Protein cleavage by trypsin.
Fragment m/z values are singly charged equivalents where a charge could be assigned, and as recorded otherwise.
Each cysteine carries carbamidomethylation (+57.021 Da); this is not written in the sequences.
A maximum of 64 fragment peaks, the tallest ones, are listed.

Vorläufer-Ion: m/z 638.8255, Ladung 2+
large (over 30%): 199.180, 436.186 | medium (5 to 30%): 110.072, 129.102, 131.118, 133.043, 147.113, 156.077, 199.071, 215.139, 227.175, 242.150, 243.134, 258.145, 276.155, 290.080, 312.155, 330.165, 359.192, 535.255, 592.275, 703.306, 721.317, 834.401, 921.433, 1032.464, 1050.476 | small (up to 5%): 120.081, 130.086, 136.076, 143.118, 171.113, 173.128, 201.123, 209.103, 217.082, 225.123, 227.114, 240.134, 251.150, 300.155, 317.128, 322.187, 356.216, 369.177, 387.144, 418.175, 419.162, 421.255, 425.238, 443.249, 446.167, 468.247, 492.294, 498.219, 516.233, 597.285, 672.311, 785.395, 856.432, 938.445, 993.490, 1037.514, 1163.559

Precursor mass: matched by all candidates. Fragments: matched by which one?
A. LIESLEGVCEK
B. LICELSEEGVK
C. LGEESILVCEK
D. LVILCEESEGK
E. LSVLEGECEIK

LIESLEGVCEK (A).

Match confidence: 0.99
Fragment ions: {"147.113": "y1", "276.155": "y2", "436.186": "y3", "535.255": "y4", "592.275": "y5", "721.317": "y6", "834.401": "y7", "921.433": "y8", "1050.476": "y9", "1163.559": "y10", "227.175": "b2", "356.216": "b3", "443.249": "b4", "129.102": "y1-H2O", "130.086": "y1-NH3", "258.145": "y2-H2O", "418.175": "y3-H2O", "419.162": "y3-NH3", "703.306": "y6-H2O", "1032.464": "y9-H2O", "425.238": "b4-H2O", "199.180": "a2", "173.128": "int SL-CO", "199.071": "int ES-H2O", "201.123": "int SL", "215.139": "int IE-CO", "217.082": "int ES", "225.123": "int IE-H2O", "243.134": "int IE", "290.080": "int CE", "300.155": "int LEG", "312.155": "int IES-H2O", "317.128": "int GVC", "330.165": "int IES", "446.167": "int EGVC", "133.043": "immonium C(cam)"}